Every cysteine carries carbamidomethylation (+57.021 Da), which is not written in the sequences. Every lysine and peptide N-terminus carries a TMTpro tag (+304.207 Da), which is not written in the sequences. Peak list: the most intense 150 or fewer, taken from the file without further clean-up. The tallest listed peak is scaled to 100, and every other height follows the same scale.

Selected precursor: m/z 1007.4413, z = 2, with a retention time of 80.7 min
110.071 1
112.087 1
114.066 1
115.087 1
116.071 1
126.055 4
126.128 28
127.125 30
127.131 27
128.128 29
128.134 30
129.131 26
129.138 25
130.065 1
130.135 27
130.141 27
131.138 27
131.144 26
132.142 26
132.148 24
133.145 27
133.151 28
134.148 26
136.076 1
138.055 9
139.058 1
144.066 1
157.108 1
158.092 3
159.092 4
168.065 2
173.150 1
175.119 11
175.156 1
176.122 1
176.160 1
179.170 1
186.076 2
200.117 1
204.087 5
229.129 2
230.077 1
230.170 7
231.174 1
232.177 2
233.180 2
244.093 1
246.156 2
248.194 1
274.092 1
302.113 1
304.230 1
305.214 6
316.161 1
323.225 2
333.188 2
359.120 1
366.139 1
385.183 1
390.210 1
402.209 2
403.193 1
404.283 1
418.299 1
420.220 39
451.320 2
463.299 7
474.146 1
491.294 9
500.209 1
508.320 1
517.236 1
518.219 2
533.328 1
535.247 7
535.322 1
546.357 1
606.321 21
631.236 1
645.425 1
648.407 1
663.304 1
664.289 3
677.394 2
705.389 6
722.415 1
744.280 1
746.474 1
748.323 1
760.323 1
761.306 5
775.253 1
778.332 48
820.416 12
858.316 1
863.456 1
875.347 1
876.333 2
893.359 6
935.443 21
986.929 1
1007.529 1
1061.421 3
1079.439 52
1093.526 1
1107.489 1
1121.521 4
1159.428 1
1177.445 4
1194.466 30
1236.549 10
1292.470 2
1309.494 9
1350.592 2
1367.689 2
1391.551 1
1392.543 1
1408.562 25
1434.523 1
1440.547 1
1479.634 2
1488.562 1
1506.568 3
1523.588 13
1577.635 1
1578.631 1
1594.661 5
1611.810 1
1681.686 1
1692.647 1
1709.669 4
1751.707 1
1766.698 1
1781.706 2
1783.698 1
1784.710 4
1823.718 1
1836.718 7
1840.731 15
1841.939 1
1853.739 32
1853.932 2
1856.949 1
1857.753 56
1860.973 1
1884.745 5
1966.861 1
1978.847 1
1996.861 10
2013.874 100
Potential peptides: {"WDVDDWDNEN[Deamidated]SSAR": "very high, 99%"}
Modified residues: deamidation on N10 | Molecular formula: C79[13C]7H121N21[15N]2O33 | Error: +0.4 ppm | Intensity explained: 81% | Observed mass: 2012.868 Da
Fragment annotation:
112.087  imm. R-NH3
126.128  reporter ion
127.125  reporter ion
127.131  reporter ion
128.128  reporter ion
128.134  reporter ion
129.131  reporter ion
129.138  reporter ion
130.135  reporter ion
130.141  reporter ion
131.138  reporter ion
131.144  reporter ion
132.142  reporter ion
132.148  reporter ion
133.145  reporter ion
133.151  reporter ion
134.148  reporter ion
157.108  y1-H2O
158.092  y1-NH3
159.092  imm. W
175.119  y1
176.122  y1 M+1
229.129  y2-NH3
230.077  int(DN)
244.093  int(NE)
246.156  y2
302.113  int(DW)
305.214  intact tag
316.161  y3-NH3
333.188  y3
359.120  int(DNE)
402.209  y4-H2O
403.193  y4-NH3
420.220  y4
463.299  a1
474.146  int(DNEN[Deamidated])
491.294  b1
517.236  y5-H2O
518.219  y5-NH3
535.247  y5
606.321  b2
664.289  y6
677.394  a3
705.389  b3
760.323  y7-H2O
761.306  y7-NH3
778.332  y7
820.416  b4
875.347  y8-H2O
876.333  y8-NH3
893.359  y8
935.443  b5
1061.421  y9-H2O
1079.439  y9
1093.526  a6
1121.521  b6
1177.445  y10-NH3
1194.466  y10
1236.549  b7
1292.470  y11-NH3
1309.494  y11
1350.592  b8
1408.562  y12
1479.634  b9
1506.568  y13-NH3
1523.588  y13
1577.635  b10-NH3
1578.631  b10-NH3 M+1
1594.661  b10
1681.686  b11
1751.707  b12-NH3
2013.874  precursor

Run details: Material from Rattus norvegicus was analysed. Conditions of this sample: material: hippocampus; time: young adult (8 weeks old at start); tmt mix: ethanol gavage and water gavage rats; fraction: 7. The proteins had been digested by trypsin. The instrument was Q Exactive HF.